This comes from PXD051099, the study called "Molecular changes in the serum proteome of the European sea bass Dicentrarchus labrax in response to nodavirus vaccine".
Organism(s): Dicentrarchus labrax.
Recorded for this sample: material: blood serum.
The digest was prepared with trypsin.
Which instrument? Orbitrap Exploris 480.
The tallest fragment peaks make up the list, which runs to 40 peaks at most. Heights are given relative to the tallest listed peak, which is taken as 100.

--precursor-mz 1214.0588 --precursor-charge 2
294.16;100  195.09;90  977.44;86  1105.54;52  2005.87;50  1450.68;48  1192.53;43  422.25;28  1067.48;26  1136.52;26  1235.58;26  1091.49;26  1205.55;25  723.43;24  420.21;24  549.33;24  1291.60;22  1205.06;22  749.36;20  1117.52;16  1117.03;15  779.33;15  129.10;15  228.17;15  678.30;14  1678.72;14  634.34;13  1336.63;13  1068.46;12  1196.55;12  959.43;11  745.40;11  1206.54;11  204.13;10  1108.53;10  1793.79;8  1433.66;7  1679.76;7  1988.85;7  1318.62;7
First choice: GHVKPDDC(cam)NLVTNPTTEESEGK
Estimated probability: 75%
Alternative assignments: none found
Observed mass: 2426.103 Da
Peak identities: y1-H2O 129.10, b2 195.09, y2 204.13, int. VK 228.17, b3 294.16, y4 420.21, b4 422.25, b6 634.34, y6 678.30, b7 749.36, y7 779.33, y9-H2O 959.43, y9 977.44, y19^2 1067.48, y10 1091.49, y20^2 1117.03, b10 1136.52, y11 1192.53, prec-H2O^2 1205.06, prec-NH3^2 1205.55, b11 1235.58, y12 1291.60, b12-H2O 1318.62, b12 1336.63, b13-NH3 1433.66, b13 1450.68, y16 1793.79, y18-NH3 1988.85, y18 2005.87